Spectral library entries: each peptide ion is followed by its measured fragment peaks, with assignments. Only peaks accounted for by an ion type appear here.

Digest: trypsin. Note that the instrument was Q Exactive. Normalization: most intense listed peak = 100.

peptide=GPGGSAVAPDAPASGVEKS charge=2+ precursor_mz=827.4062
<pre>
* 127.087 -> 31 a2
* 155.081 -> 20 b2
* 212.102 -> 22 b3
* 234.145 -> 23 y2
* 338.145 -> 30 b5-H2O
* 409.183 -> 30 b6-H2O
* 427.193 -> 26 b6
* 508.252 -> 27 b7-H2O
* 774.400 -> 59 y8
* 845.438 -> 68 y9
* 1057.516 -> 100 y11
* 1128.551 -> 69 y12
</pre>
Confidence: confident

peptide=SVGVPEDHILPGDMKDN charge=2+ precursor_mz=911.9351
<pre>
* 159.113 -> 45 a2
* 169.097 -> 9 b2-H2O
* 187.108 -> 55 b2
* 226.119 -> 18 b3-H2O
* 244.129 -> 100 b3
* 270.108 -> 19 internal PGD
* 342.129 -> 15 internal PED
* 359.158 -> 7 y3-NH3
* 366.178 -> 9 internal DHI
* 375.171 -> 7 internal DMK
* 376.183 -> 18 y3
* 401.148 -> 11 internal PGDM
* 479.190 -> 25 internal PEDH
* 507.222 -> 12 y4
* 529.245 -> 21 internal PGDMK
* 592.272 -> 40 internal PEDHI
* 644.271 -> 11 internal PGDMKD
* 705.357 -> 44 internal PEDHIL
* 759.293 -> 15 y7-NH3
* 776.324 -> 48 y7
* 821.382 -> 9 b8
* 889.404 -> 17 y8
* 934.459 -> 13 b9
* 1047.549 -> 11 b10
* 1480.672 -> 8 y13
</pre>
Confidence: confident

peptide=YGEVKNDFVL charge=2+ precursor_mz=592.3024
<pre>
* 120.081 -> 79 immonium F
* 132.102 -> 21 y1
* 136.076 -> 100 immonium Y
* 193.097 -> 9 a2
* 221.092 -> 28 b2
* 231.171 -> 10 y2
* 286.139 -> 9 internal GEV
* 350.135 -> 29 b3
* 358.172 -> 8 internal KND
* 377.145 -> 17 internal NDF
* 421.206 -> 7 a4
* 449.204 -> 8 b4
* 505.241 -> 9 internal KNDF
* 806.368 -> 20 b7
* 953.437 -> 11 b8
</pre>
Confidence: confident

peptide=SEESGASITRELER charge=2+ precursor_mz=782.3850
<pre>
* 158.092 -> 8 y1-NH3
* 173.128 -> 5 internal SI-CO
* 175.119 -> 100 y1
* 189.087 -> 44 a2
* 199.072 -> 11 b2-H2O
* 201.124 -> 6 internal SI
* 215.139 -> 8 internal IT
* 216.098 -> 6 internal SGA
* 217.082 -> 71 b2
* 241.082 -> 6 internal EE-H2O
* 243.134 -> 4 internal EL
* 259.092 -> 6 internal EE
* 304.162 -> 5 y2
* 328.113 -> 8 b3-H2O
* 346.125 -> 19 b3
* 417.245 -> 22 y3
* 502.281 -> 5 y8²⁺
* 528.277 -> 5 y4-H2O
* 543.206 -> 6 b6-H2O
* 546.292 -> 10 y4
* 566.311 -> 7 y10²⁺
* 609.825 -> 47 y11²⁺
* 665.342 -> 7 y12-H2O²⁺
* 674.347 -> 36 y12²⁺
* 685.367 -> 7 y5-NH3
* 773.378 -> 28 p-H2O²⁺
* 786.408 -> 26 y6-NH3
* 899.496 -> 12 y7-NH3
* 986.528 -> 29 y8-NH3
* 1018.479 -> 5 b10
* 1057.566 -> 10 y9-NH3
* 1114.587 -> 17 y10-NH3
* 1119.528 -> 5 a11
* 1147.533 -> 9 b11
* 1201.619 -> 19 y11-NH3
* 1260.603 -> 5 b12
* 1330.658 -> 8 y12-NH3
* 1361.658 -> 13 a13
* 1389.649 -> 22 b13
</pre>
Confidence: confident

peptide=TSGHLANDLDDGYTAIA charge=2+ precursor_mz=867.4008
<pre>
* 136.076 -> 100 immonium Y
* 145.097 -> 6 internal TA-CO
* 155.081 -> 6 internal TA-H2O
* 173.092 -> 14 internal TA
* 185.128 -> 12 y2-H2O
* 201.123 -> 9 internal DL-CO
* 203.139 -> 21 y2
* 229.119 -> 7 internal DL
* 231.061 -> 5 internal DD
* 247.108 -> 19 internal YT-H2O
* 265.118 -> 6 internal YT
* 288.083 -> 9 internal DDG
* 304.129 -> 23 internal GYT-H2O
* 322.140 -> 6 internal GYT
* 344.146 -> 5 internal DLD
* 383.167 -> 18 b4
* 398.683 -> 6 b8²⁺
* 468.258 -> 9 a5
* 478.243 -> 4 b5-H2O
* 496.252 -> 23 b5
* 512.738 -> 5 b10²⁺
* 549.281 -> 6 b6-H2O
* 567.290 -> 18 b6
* 570.251 -> 5 b11²⁺
* 589.760 -> 5 b12-H2O²⁺
* 598.764 -> 8 b12²⁺
* 681.333 -> 10 b7
* 796.357 -> 29 b8
* 891.435 -> 4 b9-H2O
* 909.445 -> 16 b9
* 1024.469 -> 16 b10
* 1139.495 -> 15 b11
* 1178.504 -> 7 b12-H2O
* 1196.516 -> 29 b12
* 1359.577 -> 4 b13
</pre>
Confidence: confident